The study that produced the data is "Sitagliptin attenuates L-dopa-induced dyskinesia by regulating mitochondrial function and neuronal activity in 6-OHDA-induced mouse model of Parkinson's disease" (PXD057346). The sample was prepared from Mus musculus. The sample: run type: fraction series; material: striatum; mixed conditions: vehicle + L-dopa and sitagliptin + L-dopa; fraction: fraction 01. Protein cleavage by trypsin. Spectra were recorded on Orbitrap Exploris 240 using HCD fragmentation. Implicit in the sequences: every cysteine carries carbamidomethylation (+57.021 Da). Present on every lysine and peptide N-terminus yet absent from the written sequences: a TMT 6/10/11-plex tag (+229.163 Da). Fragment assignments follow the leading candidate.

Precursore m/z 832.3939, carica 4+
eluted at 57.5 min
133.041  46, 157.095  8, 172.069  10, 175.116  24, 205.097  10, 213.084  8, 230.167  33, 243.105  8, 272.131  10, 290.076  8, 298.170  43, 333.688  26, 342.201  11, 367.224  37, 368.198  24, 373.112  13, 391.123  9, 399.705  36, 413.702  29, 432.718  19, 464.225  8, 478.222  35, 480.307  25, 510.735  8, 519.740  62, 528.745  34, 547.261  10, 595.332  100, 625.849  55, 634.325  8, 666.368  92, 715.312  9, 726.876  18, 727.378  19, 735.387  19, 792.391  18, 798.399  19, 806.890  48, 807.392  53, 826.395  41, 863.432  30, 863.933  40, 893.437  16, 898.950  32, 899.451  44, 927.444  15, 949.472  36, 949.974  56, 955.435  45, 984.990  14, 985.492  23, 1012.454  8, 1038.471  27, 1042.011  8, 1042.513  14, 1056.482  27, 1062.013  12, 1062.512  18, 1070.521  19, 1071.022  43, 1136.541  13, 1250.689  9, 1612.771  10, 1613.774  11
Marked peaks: y1 +R 175.116; y5 634.325; y7 +GT 792.391; y8 +T 893.437; y9 +K 1250.689; y9^2+ 625.849; y11^2+ +SD 726.876; y12 +C 1612.771; y12^2+ 806.890; y13^2+ +I 863.432; y14^2+ +A 898.950; y15^2+ +T 949.472; y16^2+ +A 984.990; y17^2+ +N 1042.011; y18^2+ +G 1070.521; b1 +H 367.224; b2 +L 480.307; b3 +D 595.332; b3^2+ 298.170; b4 +A 666.368; b4^2+ 333.688; b5 +C 826.395; b5^2+ 413.702; b6 +E 955.435; b6^2+ 478.222; b7 +T 1056.482; b7^2+ 528.745; b11^2+ 715.312; y2-NH3 272.131; y18-NH3^2+ 1062.013; b7-H2O 1038.471; b7-H2O^2+ 519.740; a5 798.399; a6 927.444; int(GN) 172.069; int(GNA) 243.105; int(CE) 290.076; int(CET-H2O) 373.112; int(CET) 391.123; imm(C(cam)) 133.041; whole tag 230.167; y11^2+ M+1 727.378; y12^2+ M+1 807.392; y13^2+ M+1 863.933; y14^2+ M+1 899.451; y15^2+ M+1 949.974; y16^2+ M+1 985.492; y17^2+ M+1 1042.513; y18-NH3^2+ M+1 1062.512; y18^2+ M+1 1071.022; y12 M+1 1613.774
Best candidate: HLDACETMGNATAICSDKTGTLTMNR (99%)
Mods: only the fixed ones
Intensity explained: 89%
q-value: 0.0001